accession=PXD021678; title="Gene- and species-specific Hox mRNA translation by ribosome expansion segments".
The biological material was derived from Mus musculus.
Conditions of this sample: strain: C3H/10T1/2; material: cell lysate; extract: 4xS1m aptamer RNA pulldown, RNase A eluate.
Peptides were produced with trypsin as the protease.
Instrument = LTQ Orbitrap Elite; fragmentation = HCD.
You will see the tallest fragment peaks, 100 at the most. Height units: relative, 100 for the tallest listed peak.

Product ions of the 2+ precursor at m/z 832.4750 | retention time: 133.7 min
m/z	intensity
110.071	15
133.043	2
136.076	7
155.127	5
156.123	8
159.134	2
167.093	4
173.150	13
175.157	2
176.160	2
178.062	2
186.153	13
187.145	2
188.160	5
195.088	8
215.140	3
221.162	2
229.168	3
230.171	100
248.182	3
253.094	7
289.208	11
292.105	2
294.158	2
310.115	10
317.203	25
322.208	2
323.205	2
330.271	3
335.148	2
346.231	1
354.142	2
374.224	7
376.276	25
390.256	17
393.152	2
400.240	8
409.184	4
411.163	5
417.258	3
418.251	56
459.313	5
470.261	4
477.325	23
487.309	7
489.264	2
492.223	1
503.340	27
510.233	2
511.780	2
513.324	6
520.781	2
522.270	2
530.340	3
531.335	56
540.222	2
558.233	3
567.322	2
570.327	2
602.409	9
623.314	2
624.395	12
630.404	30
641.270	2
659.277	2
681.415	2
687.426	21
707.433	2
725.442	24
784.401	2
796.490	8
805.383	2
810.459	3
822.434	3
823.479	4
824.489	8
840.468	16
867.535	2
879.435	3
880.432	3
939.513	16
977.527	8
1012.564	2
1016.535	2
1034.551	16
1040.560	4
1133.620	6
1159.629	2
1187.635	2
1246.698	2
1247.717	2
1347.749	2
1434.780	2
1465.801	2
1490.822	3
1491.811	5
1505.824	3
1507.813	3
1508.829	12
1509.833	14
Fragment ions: 376.276 -> y1+ +K[TMT6plex], 477.325 -> y2+ +T, 624.395 -> y3+ +F, 725.442 -> y4+ +T, 840.468 -> y5+ +D, 977.527 -> y6+ +H, 489.264 -> y6++, 1034.551 -> y7+ +G, 1133.620 -> y8+ +V, 1246.698 -> y9+ +L, 1347.749 -> y10+ +T, 317.203 -> b1+ +[TMT6plex]-S, 418.251 -> b2+ +T, 531.335 -> b3+ +L, 630.404 -> b4+ +V, 687.426 -> b5+ +G, 824.489 -> b6+ +H, 939.513 -> b7+ +D, 470.261 -> b7++, 1040.560 -> b8+ +T, 520.781 -> b8++, 1187.635 -> b9+ +F, 459.313 -> y2-H2O+, 707.433 -> y4-H2O+, 1016.535 -> y7-H2O+, 400.240 -> b2-H2O+, 513.324 -> b3-H2O+, 511.780 -> b8-H2O++, 289.208 -> a1+, 390.256 -> a2+, 503.340 -> a3+, 602.409 -> a4+, 796.490 -> a6+, 1012.564 -> a8+, 1159.629 -> a9+, 823.479 -> parent-H2O++, 167.093 -> int. GH-CO, 187.145 -> int. TL-CO, 195.088 -> int. GH, 215.140 -> int. TL, 253.094 -> int. HD, 294.158 -> int. VGH, 310.115 -> int. GHD, 354.142 -> int. HDT, 409.184 -> int. VGHD, 411.163 -> int. GHDT, 110.071 -> immonium H, 230.171 -> intact tag
Match: [TMT6plex]-STLVGHDTFTK[TMT6plex]
Chance of being right: 99%
PTMs: a TMT 6/10/11-plex tag on the N-terminus and a TMT 6/10/11-plex tag on K11; Formula: C69[13C]8H124N16[15N]2O22; Calculated monoisotopic mass: 1662.9347 Da; Intensity explained: 77%; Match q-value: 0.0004; From protein: Streptavidin (P22629); Taxon: Streptomyces avidinii; Neutral mass: 1662.935 Da